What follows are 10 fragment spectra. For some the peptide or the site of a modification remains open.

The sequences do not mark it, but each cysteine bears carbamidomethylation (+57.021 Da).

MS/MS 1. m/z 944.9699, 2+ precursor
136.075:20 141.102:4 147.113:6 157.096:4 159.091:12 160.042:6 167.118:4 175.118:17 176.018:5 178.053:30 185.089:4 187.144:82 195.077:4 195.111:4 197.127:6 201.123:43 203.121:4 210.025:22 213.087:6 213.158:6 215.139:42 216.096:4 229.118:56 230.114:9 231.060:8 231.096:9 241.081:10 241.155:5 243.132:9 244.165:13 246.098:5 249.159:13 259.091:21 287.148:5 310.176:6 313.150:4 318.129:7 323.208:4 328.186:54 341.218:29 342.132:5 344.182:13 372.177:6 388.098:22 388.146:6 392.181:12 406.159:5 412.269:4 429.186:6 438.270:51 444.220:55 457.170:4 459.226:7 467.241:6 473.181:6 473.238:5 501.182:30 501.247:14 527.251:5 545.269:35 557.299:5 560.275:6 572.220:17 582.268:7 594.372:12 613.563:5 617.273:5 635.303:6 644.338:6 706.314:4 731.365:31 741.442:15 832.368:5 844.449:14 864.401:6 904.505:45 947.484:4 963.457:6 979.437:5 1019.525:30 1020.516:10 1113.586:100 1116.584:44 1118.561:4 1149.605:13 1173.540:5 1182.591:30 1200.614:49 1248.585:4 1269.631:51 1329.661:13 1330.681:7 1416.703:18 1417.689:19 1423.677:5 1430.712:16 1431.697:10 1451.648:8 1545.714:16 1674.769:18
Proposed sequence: TLEEFSYDYFRPPPK
Estimated confidence: probable, 90%
Order not fixed by the main ion series: T1-L2
Assignments: {"136.075": "immonium Y", "147.113": "y1", "187.144": "a2", "197.127": "b2-18", "215.139": "b2", "244.165": "y2", "323.208": "y3-18", "341.218": "y3", "344.182": "b3", "372.177": "internal LEE", "406.159": "internal EEF", "438.270": "y4", "467.241": "internal YFR", "582.268": "internal DYFR", "594.372": "y5", "741.442": "y6", "904.505": "y7", "1019.525": "y8", "1182.591": "y9", "1269.631": "y10", "1416.703": "y11", "1451.648": "b11", "1674.769": "y13"}

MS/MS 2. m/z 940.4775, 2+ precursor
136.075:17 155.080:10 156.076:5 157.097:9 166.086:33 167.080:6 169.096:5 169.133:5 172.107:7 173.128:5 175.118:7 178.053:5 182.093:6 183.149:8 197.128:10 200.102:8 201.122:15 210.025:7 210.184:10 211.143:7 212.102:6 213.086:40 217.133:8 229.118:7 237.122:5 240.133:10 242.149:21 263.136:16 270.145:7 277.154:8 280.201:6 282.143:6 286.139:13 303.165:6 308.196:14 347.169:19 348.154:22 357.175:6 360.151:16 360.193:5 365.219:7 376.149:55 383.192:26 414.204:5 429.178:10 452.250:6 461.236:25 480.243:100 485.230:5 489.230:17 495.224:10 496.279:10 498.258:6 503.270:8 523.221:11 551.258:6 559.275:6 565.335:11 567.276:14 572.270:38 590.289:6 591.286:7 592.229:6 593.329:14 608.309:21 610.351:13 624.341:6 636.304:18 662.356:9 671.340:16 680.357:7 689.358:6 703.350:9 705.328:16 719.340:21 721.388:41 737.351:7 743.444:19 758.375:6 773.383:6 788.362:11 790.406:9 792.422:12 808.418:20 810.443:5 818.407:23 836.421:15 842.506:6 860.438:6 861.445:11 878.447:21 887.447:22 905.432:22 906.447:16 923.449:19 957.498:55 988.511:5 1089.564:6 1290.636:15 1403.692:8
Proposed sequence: FPDYLTVSPPIGDLQAF
Estimated confidence: secure, 99%
Order not fixed by the main ion series: F1-D3, P10-Q15
Assignments: {"136.075": "immonium Y", "166.086": "y1", "217.133": "a2", "237.122": "y2", "282.143": "internal SPP", "286.139": "internal IGD", "308.196": "internal PPI", "347.169": "y3-18", "348.154": "y3-17", "357.175": "internal DLQ", "360.151": "b3", "365.219": "internal PPIG", "376.149": "internal PDY", "383.192": "internal PIGD", "461.236": "y4-17", "480.243": "internal PPIGD", "489.230": "internal PDYL", "495.224": "a4", "496.279": "internal PIGDL", "523.221": "b4", "593.329": "internal PPIGDL", "608.309": "a5", "636.304": "b5", "719.340": "b6-18", "737.351": "b6", "808.418": "a7", "818.407": "b7-18", "836.421": "b7", "860.438": "y8", "905.432": "b8-18", "923.449": "b8", "957.498": "y9"}

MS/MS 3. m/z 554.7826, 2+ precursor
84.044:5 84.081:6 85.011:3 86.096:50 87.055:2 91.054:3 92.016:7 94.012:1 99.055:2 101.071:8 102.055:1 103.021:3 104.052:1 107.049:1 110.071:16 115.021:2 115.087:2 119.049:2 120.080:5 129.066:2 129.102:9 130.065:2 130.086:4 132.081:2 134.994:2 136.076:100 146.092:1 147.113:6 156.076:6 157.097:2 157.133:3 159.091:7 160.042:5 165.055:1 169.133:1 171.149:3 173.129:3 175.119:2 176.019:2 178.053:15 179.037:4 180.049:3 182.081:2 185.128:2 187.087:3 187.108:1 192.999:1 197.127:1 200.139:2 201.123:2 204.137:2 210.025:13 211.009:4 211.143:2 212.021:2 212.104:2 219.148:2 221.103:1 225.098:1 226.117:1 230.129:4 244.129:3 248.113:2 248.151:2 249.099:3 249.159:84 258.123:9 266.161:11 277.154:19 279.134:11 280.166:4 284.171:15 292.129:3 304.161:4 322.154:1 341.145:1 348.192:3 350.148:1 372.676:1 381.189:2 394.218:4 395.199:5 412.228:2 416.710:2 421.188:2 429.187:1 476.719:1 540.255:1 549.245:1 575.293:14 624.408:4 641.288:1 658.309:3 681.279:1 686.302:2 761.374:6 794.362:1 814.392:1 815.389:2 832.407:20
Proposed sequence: YIAWYQHK
Estimated confidence: secure, 99%
Order not fixed by the main ion series: Y1-I2
Assignments: {"84.044": "immonium Q-17", "84.081": "immonium K-17", "86.096": "immonium L/I", "101.071": "immonium Q", "110.071": "immonium H", "129.102": "y1-18", "130.086": "y1-17", "136.076": "immonium Y", "147.113": "y1", "157.133": "internal IA-28", "159.091": "immonium W", "185.128": "internal IA", "230.129": "internal AW-28", "249.159": "a2", "258.123": "internal AW", "266.161": "y2-18", "277.154": "b2", "284.171": "y2", "292.129": "internal YQ", "322.154": "internal WY-28", "348.192": "b3", "350.148": "internal WY", "372.676": "y5-17^2+", "381.189": "y5^2+", "394.218": "y3-18", "395.199": "y3-17", "412.228": "y3", "416.710": "y6^2+", "421.188": "internal AWY", "429.187": "internal YQH", "549.245": "internal AWYQ", "575.293": "y4", "761.374": "y5", "815.389": "y6-17", "832.407": "y6"}

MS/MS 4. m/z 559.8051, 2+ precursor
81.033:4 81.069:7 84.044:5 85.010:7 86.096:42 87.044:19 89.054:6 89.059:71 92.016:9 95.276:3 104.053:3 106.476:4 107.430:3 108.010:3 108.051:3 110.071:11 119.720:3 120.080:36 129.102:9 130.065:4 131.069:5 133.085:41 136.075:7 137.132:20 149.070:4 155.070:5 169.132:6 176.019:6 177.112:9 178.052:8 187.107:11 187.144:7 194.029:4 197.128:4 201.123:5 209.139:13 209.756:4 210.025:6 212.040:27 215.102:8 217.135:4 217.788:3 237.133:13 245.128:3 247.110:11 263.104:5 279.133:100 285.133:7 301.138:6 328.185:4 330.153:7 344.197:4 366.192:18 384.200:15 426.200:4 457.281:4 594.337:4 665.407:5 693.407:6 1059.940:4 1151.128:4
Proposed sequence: HVFPVLFPY
Estimated confidence: probable, 90%
Order not fixed by the main ion series: H1-V2, P4-L6, P8-Y9
Assignments: {"86.096": "immonium L/I", "110.071": "immonium H", "120.080": "immonium F", "136.075": "immonium Y", "209.139": "a2", "237.133": "b2", "279.133": "y2", "344.197": "internal VFP", "366.192": "b3-18", "384.200": "b3", "426.200": "y3", "457.281": "internal FPVL", "665.407": "a6", "693.407": "b6"}

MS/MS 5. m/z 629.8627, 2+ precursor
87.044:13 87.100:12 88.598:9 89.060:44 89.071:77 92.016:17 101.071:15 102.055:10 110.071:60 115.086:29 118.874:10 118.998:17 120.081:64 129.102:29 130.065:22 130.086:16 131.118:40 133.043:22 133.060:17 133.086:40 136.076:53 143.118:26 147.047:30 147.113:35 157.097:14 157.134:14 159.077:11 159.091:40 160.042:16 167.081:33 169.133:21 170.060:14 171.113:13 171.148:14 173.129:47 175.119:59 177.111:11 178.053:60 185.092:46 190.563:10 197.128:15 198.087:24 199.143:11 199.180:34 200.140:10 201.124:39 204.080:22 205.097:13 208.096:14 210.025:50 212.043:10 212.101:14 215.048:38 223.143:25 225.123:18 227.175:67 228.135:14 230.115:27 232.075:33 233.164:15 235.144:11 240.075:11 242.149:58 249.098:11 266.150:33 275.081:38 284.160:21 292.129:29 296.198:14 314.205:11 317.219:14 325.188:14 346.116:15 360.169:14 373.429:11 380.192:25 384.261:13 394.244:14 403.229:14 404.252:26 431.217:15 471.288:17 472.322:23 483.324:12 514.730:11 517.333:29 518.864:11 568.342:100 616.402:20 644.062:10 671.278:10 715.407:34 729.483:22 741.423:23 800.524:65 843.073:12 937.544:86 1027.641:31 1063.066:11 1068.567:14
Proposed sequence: ACGGIALVLSGLK
Estimated confidence: probable, 90%
Order not fixed by the main ion series: A1-C2, G11-L12
Assignments: {"129.102": "y1-18", "130.086": "y1-17", "133.043": "immonium C(cam)", "147.113": "y1", "204.080": "a2", "232.075": "b2", "317.219": "y3", "346.116": "b4", "404.252": "y4", "517.333": "y5", "616.402": "y6", "729.483": "y7", "800.524": "y8", "1027.641": "y11"}

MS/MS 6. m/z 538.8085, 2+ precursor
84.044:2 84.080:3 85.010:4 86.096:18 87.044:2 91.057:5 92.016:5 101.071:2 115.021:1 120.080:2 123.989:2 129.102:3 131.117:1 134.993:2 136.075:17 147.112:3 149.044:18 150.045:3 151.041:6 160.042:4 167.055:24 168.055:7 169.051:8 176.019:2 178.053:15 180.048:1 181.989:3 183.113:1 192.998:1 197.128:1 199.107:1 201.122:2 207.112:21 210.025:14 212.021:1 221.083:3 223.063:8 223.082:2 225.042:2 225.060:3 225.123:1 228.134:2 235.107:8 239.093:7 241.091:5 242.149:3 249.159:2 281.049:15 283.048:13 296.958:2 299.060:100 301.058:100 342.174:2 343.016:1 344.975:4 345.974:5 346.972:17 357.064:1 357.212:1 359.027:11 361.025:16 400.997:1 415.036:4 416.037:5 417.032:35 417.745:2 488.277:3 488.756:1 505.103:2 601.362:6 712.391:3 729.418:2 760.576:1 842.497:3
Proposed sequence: AYLQINNLK
Estimated confidence: favoured, 80%
Assignments: {"84.044": "immonium Q-17", "84.080": "immonium K-17", "86.096": "immonium L/I", "101.071": "immonium Q", "129.102": "y1-18", "136.075": "immonium Y", "147.112": "y1", "207.112": "a2", "235.107": "b2", "357.212": "y3-17", "488.277": "y4", "601.362": "y5", "712.391": "y6-17", "729.418": "y6", "842.497": "y7"}

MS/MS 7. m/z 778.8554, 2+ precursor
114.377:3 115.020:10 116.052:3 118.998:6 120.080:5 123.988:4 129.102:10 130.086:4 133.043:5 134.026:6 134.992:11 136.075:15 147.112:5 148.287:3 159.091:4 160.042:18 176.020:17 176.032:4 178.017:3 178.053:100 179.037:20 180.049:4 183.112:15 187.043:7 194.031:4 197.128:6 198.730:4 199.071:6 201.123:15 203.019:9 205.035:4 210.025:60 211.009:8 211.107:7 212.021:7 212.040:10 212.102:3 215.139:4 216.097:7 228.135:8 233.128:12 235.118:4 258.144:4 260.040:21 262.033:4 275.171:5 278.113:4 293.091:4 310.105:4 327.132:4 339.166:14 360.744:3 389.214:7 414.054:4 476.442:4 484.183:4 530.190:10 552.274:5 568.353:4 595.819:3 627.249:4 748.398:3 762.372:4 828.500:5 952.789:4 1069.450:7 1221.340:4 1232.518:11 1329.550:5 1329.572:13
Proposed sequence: INPYN(-17.03)GDTFYNQK
Estimated confidence: favoured, 65%
Assignments: {"120.080": "immonium F", "129.102": "y1-18", "130.086": "y1-17", "136.075": "immonium Y", "147.112": "y1", "211.107": "b2-17", "228.135": "b2", "258.144": "y2-17", "275.171": "y2", "389.214": "y3", "552.274": "y4", "1069.450": "y9", "1232.518": "y10", "1329.572": "y11"}

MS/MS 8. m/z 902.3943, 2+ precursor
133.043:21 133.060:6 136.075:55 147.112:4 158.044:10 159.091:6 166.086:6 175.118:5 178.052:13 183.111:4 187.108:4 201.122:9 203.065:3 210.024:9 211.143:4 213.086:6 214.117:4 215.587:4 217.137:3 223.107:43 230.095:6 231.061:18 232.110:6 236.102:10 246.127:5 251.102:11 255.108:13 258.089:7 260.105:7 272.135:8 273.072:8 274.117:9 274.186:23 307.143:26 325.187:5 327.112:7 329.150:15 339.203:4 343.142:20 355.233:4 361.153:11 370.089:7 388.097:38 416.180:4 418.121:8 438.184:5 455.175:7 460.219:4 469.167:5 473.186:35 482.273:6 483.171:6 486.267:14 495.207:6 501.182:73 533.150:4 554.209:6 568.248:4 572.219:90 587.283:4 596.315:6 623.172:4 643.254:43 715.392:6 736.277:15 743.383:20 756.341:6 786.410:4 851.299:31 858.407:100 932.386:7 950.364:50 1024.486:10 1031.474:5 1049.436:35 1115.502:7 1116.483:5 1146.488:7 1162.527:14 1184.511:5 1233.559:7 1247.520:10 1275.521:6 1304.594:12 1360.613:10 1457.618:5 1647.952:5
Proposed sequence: DRPLNFDPCCISYF
Estimated confidence: secure, 99%
Order not fixed by the main ion series: D1-R2, P3-L4, P8-C9
Assignments: {"133.043": "immonium C(cam)", "136.075": "immonium Y", "166.086": "y1", "255.108": "b2-17", "272.135": "b2", "325.187": "internal PLN", "329.150": "y2", "343.142": "internal CIS-18", "361.153": "internal CIS", "416.180": "y3", "418.121": "internal PCC", "482.273": "b4", "533.150": "internal DPCC", "587.283": "internal PLNFD", "596.315": "b5", "715.392": "a6", "743.383": "b6", "858.407": "b7", "1115.502": "b9", "1247.520": "a10", "1275.521": "b10", "1457.618": "b12-18"}

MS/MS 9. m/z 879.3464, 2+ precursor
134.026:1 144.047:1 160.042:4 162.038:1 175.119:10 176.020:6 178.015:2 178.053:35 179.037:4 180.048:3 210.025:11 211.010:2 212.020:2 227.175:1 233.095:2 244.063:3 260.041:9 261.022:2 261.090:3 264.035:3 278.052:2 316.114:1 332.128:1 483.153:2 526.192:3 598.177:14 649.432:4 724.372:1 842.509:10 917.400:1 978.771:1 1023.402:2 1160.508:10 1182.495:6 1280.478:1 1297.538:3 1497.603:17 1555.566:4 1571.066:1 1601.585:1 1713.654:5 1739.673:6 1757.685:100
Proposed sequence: MEAEDAATYYCQQR + a sodium ion in place of a proton (+21.982 Da) (site open)
Estimated confidence: uncertain, 40%
Assignments: {"175.119": "y1", "233.095": "a2", "261.090": "b2", "332.128": "b3", "598.177": "b5", "917.400": "y6", "1160.508": "y9", "1280.478": "y10-17", "1297.538": "y10", "1497.603": "y12", "1757.685": "prec"}

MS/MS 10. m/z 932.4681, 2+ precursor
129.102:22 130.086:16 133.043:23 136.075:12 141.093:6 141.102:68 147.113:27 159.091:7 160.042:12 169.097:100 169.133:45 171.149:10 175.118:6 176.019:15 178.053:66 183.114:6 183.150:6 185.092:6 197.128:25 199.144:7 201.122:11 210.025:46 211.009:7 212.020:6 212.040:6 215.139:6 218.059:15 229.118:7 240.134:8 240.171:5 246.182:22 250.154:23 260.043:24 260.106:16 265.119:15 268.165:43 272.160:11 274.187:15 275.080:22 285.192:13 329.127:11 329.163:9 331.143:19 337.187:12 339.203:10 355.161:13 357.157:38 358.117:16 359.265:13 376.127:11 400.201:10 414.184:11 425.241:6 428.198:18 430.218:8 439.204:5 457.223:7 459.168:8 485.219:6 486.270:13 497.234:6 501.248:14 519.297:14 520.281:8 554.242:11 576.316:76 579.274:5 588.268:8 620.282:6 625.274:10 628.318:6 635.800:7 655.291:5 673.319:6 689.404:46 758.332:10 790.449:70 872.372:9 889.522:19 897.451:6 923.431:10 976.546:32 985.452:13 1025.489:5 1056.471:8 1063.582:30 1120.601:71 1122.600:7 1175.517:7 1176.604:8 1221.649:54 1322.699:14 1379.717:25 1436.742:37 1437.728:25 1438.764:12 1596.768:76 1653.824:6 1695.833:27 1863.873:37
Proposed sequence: APVCGGTTGSSVTLGCLVK
Estimated confidence: secure, 99%
Order not fixed by the main ion series: A1-P2
Assignments: {"129.102": "y1-18", "130.086": "y1-17", "133.043": "immonium C(cam)", "141.102": "a2", "147.113": "y1", "169.097": "b2", "169.133": "internal PV-28", "183.114": "internal VT-18", "197.128": "internal PV", "201.122": "internal VT", "215.139": "internal TL", "218.059": "internal CG", "240.171": "a3", "246.182": "y2", "250.154": "b3-18", "260.106": "internal VC", "268.165": "b3", "272.160": "internal TLG", "275.080": "internal CGG", "331.143": "internal LGC", "357.157": "internal PVC", "359.265": "y3", "376.127": "internal CGGT", "400.201": "a4", "428.198": "b4", "457.223": "a5", "485.219": "b5", "519.297": "y4", "576.316": "y5", "625.274": "b7-18", "689.404": "y6", "790.449": "y7", "889.522": "y8", "976.546": "y9", "1056.471": "b12-18", "1063.582": "y10", "1120.601": "y11", "1221.649": "y12", "1322.699": "y13", "1379.717": "y14", "1436.742": "y15", "1596.768": "y16", "1695.833": "y17"}

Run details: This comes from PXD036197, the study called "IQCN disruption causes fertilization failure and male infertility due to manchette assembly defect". The sample comes from Mus musculus. The study examines how loss of the IQ-motif protein IQCN causes sperm head defects and fertilization failure. Calmodulin was immunoprecipitated from testes of wild-type and Iqcn knockout mice (two per group) and co-precipitated proteins were quantified label-free by LC-MS to find calmodulin-binding proteins altered by IQCN loss. Proteins were subjected to digestion with trypsin. Note that the instrument was Q Exactive HF. The software merged each recognised isotope cluster into one peak at charge 1.